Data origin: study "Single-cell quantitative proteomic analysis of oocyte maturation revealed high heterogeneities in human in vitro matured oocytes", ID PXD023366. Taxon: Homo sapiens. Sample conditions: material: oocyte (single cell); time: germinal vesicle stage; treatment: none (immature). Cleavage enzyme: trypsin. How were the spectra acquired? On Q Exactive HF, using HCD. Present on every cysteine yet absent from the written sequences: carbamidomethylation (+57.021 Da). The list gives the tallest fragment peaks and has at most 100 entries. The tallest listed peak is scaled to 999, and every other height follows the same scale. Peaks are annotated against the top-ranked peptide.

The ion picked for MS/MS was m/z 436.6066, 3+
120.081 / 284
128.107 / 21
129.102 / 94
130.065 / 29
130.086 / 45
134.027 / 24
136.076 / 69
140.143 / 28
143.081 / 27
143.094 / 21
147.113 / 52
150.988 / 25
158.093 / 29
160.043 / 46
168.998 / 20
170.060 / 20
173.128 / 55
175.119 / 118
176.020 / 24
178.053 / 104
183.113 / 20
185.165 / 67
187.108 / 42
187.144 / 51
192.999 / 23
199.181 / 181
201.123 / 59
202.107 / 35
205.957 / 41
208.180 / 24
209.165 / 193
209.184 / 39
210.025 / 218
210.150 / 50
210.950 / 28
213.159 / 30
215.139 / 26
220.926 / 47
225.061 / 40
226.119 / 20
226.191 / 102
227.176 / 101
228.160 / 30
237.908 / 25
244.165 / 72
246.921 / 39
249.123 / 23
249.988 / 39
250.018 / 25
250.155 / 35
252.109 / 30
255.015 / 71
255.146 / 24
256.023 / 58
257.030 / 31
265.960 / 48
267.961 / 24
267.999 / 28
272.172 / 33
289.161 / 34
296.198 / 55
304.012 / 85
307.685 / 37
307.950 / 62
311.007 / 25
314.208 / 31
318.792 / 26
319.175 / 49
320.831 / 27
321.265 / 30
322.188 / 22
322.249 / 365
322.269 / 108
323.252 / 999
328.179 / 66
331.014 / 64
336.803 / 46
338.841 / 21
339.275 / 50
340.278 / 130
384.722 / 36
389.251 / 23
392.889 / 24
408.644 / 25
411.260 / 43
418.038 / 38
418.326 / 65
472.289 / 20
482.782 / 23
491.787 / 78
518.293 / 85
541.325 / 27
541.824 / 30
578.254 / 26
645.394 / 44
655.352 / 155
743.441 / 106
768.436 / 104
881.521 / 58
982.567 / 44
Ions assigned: 175.119 y1+ +R, 518.293 y4+ +TLE, 655.352 y5+ +H, 328.179 y5++, 768.436 y6+ +L, 384.722 y6++, 881.521 y7+ +L, 982.567 y8+ +T, 491.787 y8++, 541.325 y9++ +V, 227.176 b2+ +IL, 158.093 y1-NH3+, 319.175 y5-H2O++, 482.782 y8-H2O++, 209.165 b2-H2O+, 199.181 a2+, 296.198 int. LVT-H2O, 314.208 int. LVT, 541.824 y9++ isotope
Best candidate: ILVTLLHTLER
Estimated confidence: 0.99
Mods: none; Chemical formula: C60H106N16O16; Error: +0.5 ppm; Share of listed intensity explained: 22%; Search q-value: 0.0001; Protein's organism: Homo sapiens; Order not shown by the fragments: T8-E10